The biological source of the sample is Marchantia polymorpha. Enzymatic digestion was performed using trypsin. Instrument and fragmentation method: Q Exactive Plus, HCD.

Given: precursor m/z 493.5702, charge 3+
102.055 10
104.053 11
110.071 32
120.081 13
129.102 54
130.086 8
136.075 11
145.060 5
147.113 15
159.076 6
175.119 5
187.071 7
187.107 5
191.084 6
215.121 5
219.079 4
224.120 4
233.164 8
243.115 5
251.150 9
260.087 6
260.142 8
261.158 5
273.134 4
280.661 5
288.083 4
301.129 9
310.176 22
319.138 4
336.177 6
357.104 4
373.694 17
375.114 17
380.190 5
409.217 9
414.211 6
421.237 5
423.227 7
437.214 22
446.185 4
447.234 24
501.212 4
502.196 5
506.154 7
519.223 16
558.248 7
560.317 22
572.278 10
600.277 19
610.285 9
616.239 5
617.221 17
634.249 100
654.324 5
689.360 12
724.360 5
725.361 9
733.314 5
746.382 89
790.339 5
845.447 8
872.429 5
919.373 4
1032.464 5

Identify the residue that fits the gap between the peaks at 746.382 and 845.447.
The separation is 99.065, consistent with valine (V) at residue mass 99.068.

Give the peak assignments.
y1 (147.11), y2 (310.18), y3 (447.23), y3^2+ (224.12), y4 (560.32), y4^2+ (280.66), y5 (689.36), y6 (746.38), y6^2+ (373.69), y7 (845.45), y7^2+ (423.23), y11^2+ (610.29), b2 (260.14), b5 (519.22), b6 (634.25), b7 (733.31), b8 (790.34), b9 (919.37), b10 (1032.46), y1-H2O (129.10), y1-NH3 (130.09), y5-H2O^2+ (336.18), y10-NH3^2+ (558.25), b2-NH3 (243.12), b5-H2O (501.21), b5-NH3 (502.20), b6-H2O (616.24), b6-NH3 (617.22), int SG (145.06), int GE-CO (159.08), int GE (187.07), int MS-CO (191.08), int MS (219.08), int LH (251.15), int SGD (260.09), int HY-CO (273.13), int GDD (288.08), int HY (301.13), int SGDD (375.11), int ELH (380.19), int LHY (414.21), int GELH (437.21), Imm-E (102.06), Imm-M (104.05), Imm-H (110.07), Imm-Y (136.08)

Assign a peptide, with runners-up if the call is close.
KMSGDDVGELHYK 0.99

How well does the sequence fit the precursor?
By calculation the m/z is 493.5697, which means an error of +1.1 ppm.

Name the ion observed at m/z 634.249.
You are looking at b6 at m/z 634.249, which corresponds to the first 6 residues (KMSGDD), charge 1+.